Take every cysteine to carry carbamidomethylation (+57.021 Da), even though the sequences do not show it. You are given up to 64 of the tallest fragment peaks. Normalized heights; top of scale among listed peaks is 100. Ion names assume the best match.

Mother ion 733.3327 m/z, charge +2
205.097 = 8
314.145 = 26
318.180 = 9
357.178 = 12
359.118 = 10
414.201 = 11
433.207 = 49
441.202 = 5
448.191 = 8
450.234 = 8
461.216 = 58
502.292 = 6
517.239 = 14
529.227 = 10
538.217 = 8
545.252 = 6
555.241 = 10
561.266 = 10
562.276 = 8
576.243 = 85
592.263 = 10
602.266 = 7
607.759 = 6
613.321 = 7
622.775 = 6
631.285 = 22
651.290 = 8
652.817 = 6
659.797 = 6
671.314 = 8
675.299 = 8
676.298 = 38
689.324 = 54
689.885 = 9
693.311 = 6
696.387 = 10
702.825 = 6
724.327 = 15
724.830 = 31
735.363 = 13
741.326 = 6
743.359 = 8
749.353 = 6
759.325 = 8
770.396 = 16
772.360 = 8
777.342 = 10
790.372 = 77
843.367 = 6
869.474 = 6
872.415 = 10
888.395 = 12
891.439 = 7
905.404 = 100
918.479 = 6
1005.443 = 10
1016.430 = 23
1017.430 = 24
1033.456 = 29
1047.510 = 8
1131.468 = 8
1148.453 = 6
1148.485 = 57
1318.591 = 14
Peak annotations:
  205.097 b2
  314.145 y3
  318.180 b3
  357.178 internal LDQ
  359.118 internal DQD
  414.201 internal GLDQ
  433.207 b4
  461.216 y4
  517.239 y9 2+
  561.266 b5
  576.243 y5
  622.775 y11-NH3 2+
  631.285 y11 2+
  651.290 y12-NH3 2+
  659.797 y12 2+
  671.314 y6-H2O
  676.298 b6
  689.324 y6
  724.327 prec-H2O 2+
  759.325 b7-H2O
  772.360 y7-H2O
  777.342 b7
  790.372 y7
  872.415 b8-H2O
  905.404 y8
  1005.443 b9
  1016.430 y9-NH3
  1017.430 y9-NH3 isotope
  1033.456 y9
  1131.468 y10-NH3
  1148.485 y10
  1318.591 y12
Plausible peptides:
  FGLDQDTIDFTGH: confident, 99%
Calculated mass: 1464.6521 Da
Mass error: -0.9 ppm
Share of listed intensity explained: 75%
Cleavages seen: 10 of 12
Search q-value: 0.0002
Neutral mass: 1464.651 Da
Peptide ends: one end was not made by the enzyme

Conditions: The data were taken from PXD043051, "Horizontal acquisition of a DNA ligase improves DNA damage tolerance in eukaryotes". The sample was obtained from Adineta vaga. Sample conditions: material: whole animal soluble protein extract. Peptides were generated by digestion with trypsin. The mass spectrometer used for acquisition was timsTOF Pro.